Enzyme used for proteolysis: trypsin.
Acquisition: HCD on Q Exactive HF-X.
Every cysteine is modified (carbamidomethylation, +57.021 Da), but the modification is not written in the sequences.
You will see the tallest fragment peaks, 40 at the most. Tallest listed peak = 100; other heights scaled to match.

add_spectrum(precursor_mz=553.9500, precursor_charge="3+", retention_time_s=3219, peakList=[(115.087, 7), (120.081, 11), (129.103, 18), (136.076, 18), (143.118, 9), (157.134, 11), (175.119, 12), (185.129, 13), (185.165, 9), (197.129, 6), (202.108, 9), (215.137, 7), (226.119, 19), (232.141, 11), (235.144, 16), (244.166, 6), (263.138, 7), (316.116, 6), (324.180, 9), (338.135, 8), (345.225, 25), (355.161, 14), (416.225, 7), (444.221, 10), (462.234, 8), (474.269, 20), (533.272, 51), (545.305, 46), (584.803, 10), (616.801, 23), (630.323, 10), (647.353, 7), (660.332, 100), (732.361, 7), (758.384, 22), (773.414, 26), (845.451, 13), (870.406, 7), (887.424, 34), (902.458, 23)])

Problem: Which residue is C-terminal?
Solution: It is arginine (R).

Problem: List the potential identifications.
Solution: KFADAPQEIDAELGR
Confidence: 99%

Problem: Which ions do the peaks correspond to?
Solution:
120.081 Imm-F
175.119 y1
226.119 PQ internal
232.141 y2
316.116 DAE internal
345.225 y3
355.161 PQE internal
444.221 b8++
462.234 b4
474.269 y4
533.272 b5
545.305 y5
630.323 b6
660.332 y6
758.384 b7
773.414 y7
870.406 b8-NH3
887.424 b8
902.458 y8

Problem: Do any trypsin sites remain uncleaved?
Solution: Missed sites: 1, after K1.

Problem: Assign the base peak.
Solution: m/z 660.332 is y6: the last 6 residues (DAELGR), charge 1+.

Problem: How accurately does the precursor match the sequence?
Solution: Calc. m/z 553.9494, error +1.1 ppm.